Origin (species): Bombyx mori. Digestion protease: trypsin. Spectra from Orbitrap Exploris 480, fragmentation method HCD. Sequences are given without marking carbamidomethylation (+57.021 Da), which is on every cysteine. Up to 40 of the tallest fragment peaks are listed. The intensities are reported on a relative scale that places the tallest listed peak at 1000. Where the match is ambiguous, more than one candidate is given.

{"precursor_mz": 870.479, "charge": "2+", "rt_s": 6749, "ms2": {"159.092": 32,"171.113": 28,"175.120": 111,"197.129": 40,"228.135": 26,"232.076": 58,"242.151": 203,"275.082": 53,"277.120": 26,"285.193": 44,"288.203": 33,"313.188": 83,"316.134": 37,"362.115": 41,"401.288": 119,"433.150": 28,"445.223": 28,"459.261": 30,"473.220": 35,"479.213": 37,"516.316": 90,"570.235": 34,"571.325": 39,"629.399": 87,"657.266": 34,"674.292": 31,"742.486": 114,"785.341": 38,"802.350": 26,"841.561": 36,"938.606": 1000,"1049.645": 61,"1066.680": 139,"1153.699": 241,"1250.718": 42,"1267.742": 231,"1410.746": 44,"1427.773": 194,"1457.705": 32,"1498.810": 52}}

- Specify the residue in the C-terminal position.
  Arginine, i.e. R.

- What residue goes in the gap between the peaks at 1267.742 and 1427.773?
  Gap: 160.031 | Match: cysteine (C) with carbamidomethylation | Residue mass: 160.031

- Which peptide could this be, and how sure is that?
  AGLACNSQPVLLDLLR
ID confidence: firm, 99%

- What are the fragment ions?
  y1	175.12
y2	288.20
y3	401.29
y4	516.32
y5	629.40
y6	742.49
y7	841.56
y8	938.61
y10	1153.70
y11	1267.74
y12	1427.77
y13	1498.81
b3	242.15
b4	313.19
b5	473.22
b7	674.29
b8	802.35
y9-NH3	1049.65
y11-NH3	1250.72
y12-NH3	1410.75
b6-NH3	570.24
b7-NH3	657.27
a4	285.19
a5	445.22
internal-GL	171.11
internal-PV	197.13
internal-AC	232.08
internal-CN	275.08
internal-CNS	362.12
internal-ACNS	433.15

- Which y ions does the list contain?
  y1, y2, y3, y4, y5, y6, y7, y8, y10, y11, y12 and y13.

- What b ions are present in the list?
  b3, b4, b5, b7 and b8.

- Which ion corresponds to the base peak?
  m/z: 938.606 | Ion: y8 | Description: the last 8 residues (PVLLDLLR), charge 1+

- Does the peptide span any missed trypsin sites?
  Missed sites: 0.